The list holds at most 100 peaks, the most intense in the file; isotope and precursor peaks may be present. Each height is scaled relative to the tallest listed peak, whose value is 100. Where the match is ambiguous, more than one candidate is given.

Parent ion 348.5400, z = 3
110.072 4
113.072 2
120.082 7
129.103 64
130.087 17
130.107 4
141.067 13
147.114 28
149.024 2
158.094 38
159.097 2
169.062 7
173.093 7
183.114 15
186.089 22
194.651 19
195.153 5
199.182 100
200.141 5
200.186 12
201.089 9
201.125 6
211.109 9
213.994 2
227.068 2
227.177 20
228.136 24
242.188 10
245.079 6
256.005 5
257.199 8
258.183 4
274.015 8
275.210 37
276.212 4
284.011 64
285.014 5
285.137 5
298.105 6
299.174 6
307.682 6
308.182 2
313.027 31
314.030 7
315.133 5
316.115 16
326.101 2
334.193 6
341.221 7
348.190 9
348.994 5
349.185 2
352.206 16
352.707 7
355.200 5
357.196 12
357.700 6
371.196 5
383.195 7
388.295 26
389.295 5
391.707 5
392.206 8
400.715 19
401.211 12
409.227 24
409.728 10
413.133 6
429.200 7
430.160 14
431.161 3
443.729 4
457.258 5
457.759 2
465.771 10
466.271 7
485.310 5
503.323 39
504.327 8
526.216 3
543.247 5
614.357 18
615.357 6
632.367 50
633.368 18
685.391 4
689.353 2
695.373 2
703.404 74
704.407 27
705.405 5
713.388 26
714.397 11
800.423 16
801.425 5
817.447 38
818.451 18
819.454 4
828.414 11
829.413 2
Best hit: LLNAEDIKK, 90%
Mods: none | Molecular formula: C46H82N12O15 | Theoretical neutral mass: 1042.6023 Da | Bond coverage: 8 of 8 | Taxon: Homo sapiens | Observed mass: 1042.598 Da
Peak labels: 129.103: y1-H2O+, 130.087: y1-NH3+, 130.107: y1-H2O+ isotope, 147.114: y1+, 158.094: int(NA-CO), 159.097: int(NA-CO) isotope, 173.093: int(AE-CO), 186.089: int(NA), 194.651: y3++, 195.153: y3++ isotope, 199.182: a2+, 200.141: int(LN-CO), 200.186: a2+ isotope, 201.089: int(AE), 227.068: int(ED-H2O), 227.177: b2+, 228.136: int(LN), 242.188: int(IK), 245.079: int(ED), 257.199: y2-H2O+, 258.183: y2-NH3+, 275.210: y2+, 276.212: y2+ isotope, 298.105: int(AED-H2O), 299.174: int(LNA), 307.682: y5-H2O++, 308.182: y5-H2O++ isotope, 315.133: int(NAE), 316.115: int(AED), 341.221: b3+, 352.206: y6++, 352.707: y6++ isotope, 388.295: y3+, 389.295: y3+ isotope, 400.715: y7-NH3++, 409.227: y7++, 409.728: y7++ isotope, 429.200: int(AEDI), 430.160: int(NAED), 431.161: int(NAED) isotope, 457.258: y8-NH3++, 457.759: y8-NH3++ isotope, 465.771: y8++, 466.271: y8++ isotope, 485.310: y4-H2O+, 503.323: y4+, 504.327: y4+ isotope, 614.357: y5-H2O+, 615.357: y5-H2O+ isotope, 632.367: y5+, 633.368: y5+ isotope, 685.391: y6-H2O+, 703.404: y6+, 704.407: y6+ isotope, 705.405: y6+ 2nd isotope, 800.423: y7-NH3+, 801.425: y7-NH3+ isotope, 817.447: y7+, 818.451: y7+ isotope, 819.454: y7+ 2nd isotope

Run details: The sample originates from Homo sapiens. Precursor fragmentation: HCD.